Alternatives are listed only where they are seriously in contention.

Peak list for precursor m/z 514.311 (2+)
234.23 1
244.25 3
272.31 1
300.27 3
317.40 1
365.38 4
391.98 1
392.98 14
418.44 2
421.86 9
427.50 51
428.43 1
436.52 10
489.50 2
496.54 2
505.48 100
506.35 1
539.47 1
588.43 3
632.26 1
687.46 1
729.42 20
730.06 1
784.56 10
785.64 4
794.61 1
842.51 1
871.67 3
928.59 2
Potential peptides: {"VGSPVVAAISK": 0.99}
PTMs: none
Elemental formula: C46H82N12O14
Calculated mass: 1026.6073 Da
Explained intensity: 79%
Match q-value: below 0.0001
Neutral mass: 1026.607 Da
Residues whose order the peaks leave open: V1-G2, P4-V5, A7-I9, S10-K11
Identified fragments:
y2	234.23
b3	244.25
y8^2+	392.98
y9-H2O^2+	427.50
y9^2+	436.52
y5	489.50
precursor-H2O^2+	505.48
y6	588.43
y8	784.56
y8 13C	785.64
b9	794.61
y9	871.67

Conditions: Organisms in this study: Bathymodiolus thermophilus and Bathymodiolus azoricus. Digestion protease: trypsin. The fragment scans are low resolution (about ±0.5 m/z).